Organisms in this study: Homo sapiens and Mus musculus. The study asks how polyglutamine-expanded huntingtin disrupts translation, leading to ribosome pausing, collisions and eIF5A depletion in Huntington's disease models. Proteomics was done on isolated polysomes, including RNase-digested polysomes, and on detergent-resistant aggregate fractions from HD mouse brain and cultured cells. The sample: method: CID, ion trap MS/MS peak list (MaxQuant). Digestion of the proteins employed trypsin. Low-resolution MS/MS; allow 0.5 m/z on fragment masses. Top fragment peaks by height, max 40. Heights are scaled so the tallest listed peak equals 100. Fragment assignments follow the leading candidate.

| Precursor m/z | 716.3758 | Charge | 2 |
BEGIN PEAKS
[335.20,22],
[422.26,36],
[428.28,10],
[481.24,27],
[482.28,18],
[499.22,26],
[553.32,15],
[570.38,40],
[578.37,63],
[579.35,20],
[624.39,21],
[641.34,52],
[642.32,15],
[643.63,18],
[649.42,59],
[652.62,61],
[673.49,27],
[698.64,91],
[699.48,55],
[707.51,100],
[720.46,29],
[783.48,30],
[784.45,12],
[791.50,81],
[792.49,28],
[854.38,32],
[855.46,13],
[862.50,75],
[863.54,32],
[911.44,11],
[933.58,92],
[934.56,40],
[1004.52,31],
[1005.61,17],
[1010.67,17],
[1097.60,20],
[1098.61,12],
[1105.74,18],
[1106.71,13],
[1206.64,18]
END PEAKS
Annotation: {"335.20": "y3", "422.26": "y4", "428.28": "b4", "481.24": "b5-H2O", "499.22": "b5", "553.32": "y13++ or b6-NH3", "570.38": "b6", "578.37": "y6", "579.35": "y6 isotope", "641.34": "b7", "642.32": "b7 isotope", "649.42": "y7", "652.62": "y15++", "707.51": "parent-H2O++", "720.46": "y8", "783.48": "b9", "784.45": "b9 isotope", "791.50": "y9", "792.49": "y9 isotope", "854.38": "b10", "855.46": "b10 isotope", "862.50": "y10", "863.54": "y10 isotope", "911.44": "b11", "933.58": "y11", "934.56": "y11 isotope", "1004.52": "y12", "1005.61": "y12 isotope", "1010.67": "b12", "1097.60": "b13", "1098.61": "b13 isotope", "1105.74": "y13", "1106.71": "y13 isotope", "1206.64": "y14"}
Interpretation: (cam)-APTTAAAAAAGVSSTK
How sure: 85%
Could also be: something unlisted (confidence 15%)
Mods: carbamidomethylation on the N-terminus; Formula: C59H102N18O23; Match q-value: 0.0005; Protein match: Melanoma-associated antigen B2 (MAGEB2, O15479); Position in protein: 65-80; Protein's organism: Homo sapiens; Measured neutral mass: 1430.737 Da; Order not shown by the fragments: S14-K16